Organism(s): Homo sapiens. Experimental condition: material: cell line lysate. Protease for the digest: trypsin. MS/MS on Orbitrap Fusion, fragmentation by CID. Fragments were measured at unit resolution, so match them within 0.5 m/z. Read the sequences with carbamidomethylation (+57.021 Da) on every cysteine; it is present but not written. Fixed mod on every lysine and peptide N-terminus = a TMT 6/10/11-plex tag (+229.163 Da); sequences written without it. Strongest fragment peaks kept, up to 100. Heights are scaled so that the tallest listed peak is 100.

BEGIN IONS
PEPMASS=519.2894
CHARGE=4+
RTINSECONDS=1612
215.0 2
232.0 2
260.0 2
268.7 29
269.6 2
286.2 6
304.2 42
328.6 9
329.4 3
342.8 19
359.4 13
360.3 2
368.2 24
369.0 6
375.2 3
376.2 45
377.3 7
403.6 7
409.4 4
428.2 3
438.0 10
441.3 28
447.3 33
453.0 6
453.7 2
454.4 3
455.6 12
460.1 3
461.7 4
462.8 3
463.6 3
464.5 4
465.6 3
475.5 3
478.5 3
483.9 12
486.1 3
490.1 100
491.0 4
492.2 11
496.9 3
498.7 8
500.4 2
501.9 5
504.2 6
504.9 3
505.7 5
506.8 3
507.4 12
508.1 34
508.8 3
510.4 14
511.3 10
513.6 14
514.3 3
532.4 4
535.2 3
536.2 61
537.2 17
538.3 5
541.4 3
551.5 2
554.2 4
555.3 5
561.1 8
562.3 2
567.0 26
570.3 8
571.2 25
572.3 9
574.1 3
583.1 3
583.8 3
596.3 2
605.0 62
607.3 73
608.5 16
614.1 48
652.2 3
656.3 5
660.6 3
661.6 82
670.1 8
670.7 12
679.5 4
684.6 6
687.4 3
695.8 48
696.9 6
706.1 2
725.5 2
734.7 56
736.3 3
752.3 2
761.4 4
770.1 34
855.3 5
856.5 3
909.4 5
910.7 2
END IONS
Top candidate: VNQIGSVT(-h2o)ESLQACK
Probability correct: 0.40
Not ruled out: VNQIGS(-h2o)VTESLQACK, 0.40
Observed mass: 2073.128 Da
Annotated peaks, taking the likeliest candidate:
661.6,b11-H2O(2+)
607.3,y3
605.0,b10-H2O(2+)
536.2,y2
734.7,b12(2+)
614.1,b10(2+)
695.8,y11(2+)
376.2,y1
304.2,y3(2+)
770.1,b13(2+)
268.7,y2(2+)
571.2,b3
368.2,y4(2+)
342.8,b4(2+)
537.2,y2 isotope
670.7,b11(2+)
572.3,b3 isotope
570.3,b9(2+)
377.3,y1 isotope